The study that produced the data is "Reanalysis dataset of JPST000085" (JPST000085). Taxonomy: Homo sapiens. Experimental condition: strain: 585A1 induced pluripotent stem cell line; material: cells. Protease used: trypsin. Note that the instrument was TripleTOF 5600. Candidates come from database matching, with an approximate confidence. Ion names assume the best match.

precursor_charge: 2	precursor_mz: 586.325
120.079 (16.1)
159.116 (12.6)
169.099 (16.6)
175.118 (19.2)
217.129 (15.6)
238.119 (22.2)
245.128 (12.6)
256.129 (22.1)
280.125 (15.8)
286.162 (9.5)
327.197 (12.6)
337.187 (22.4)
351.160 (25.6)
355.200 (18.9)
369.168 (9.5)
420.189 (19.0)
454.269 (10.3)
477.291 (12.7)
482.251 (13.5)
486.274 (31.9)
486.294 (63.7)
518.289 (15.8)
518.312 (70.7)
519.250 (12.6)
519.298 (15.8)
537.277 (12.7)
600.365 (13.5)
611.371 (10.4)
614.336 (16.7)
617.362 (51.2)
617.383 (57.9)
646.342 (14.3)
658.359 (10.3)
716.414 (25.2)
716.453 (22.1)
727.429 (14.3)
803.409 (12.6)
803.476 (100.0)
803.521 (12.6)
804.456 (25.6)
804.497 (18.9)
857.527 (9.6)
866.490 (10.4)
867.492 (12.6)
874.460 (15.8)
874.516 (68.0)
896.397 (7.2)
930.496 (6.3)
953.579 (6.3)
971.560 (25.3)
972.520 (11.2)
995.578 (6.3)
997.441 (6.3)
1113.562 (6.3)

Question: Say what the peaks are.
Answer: [(120.08, "immonium F"), (169.10, "internal AP"), (175.12, "y1"), (238.12, "internal PAS-H2O"), (245.13, "internal PF"), (256.13, "internal PAS"), (280.13, "b3-H2O"), (351.16, "b4-H2O"), (355.20, "internal PASV"), (454.27, "internal PASVV"), (477.29, "y9-H2O++"), (486.29, "y9++"), (518.31, "y4"), (537.28, "b6-H2O"), (617.38, "y5"), (716.45, "y6"), (803.48, "y7"), (874.52, "y8"), (971.56, "y9")]

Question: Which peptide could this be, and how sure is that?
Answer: EAPASVVPFVR (secure)

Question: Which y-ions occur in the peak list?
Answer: y1, y4, y5, y6, y7, y8 and y9.

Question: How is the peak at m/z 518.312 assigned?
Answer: m/z 518.312 is identified as y4, representing the last 4 residues (PFVR), charge 1+.

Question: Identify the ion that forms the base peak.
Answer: You are looking at y7 at m/z 803.476, which corresponds to the last 7 residues (SVVPFVR), charge 1+.

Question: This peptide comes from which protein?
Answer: Ubiquitin carboxyl-terminal hydrolase 39 (USP39, Q53GS9), residues 61 to 71.